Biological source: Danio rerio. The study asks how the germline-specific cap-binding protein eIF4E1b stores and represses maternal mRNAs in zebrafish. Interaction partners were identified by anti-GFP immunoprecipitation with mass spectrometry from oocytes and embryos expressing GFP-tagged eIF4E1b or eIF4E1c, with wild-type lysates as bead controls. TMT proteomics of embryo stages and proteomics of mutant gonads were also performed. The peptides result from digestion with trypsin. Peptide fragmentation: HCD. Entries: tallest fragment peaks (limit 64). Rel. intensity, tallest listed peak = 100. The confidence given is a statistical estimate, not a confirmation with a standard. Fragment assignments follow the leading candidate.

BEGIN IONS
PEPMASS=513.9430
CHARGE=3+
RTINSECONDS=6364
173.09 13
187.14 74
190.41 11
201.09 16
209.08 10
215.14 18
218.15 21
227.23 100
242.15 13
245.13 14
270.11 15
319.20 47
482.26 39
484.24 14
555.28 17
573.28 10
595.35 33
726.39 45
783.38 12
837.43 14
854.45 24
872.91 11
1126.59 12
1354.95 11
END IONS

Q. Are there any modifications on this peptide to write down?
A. The answer is no.

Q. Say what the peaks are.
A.
- 218.15: y(2) +AK
- 319.20: y(3) +T
- 482.26: y(4) +Y
- 595.35: y(5) +L
- 726.39: y(6) +M
- 854.45: y(7) +Q
- 215.14: b(2) +TL
- 573.28: b(6)
- 837.43: y(7)-NH3
- 484.24: b(5)-H2O
- 555.28: b(6)-H2O
- 187.14: a(2)
- 173.09: TA internal
- 201.09: AE internal
- 242.15: LQ internal
- 245.13: ML internal

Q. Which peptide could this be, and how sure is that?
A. TLAESALQMLYTAK (confidence 0.99)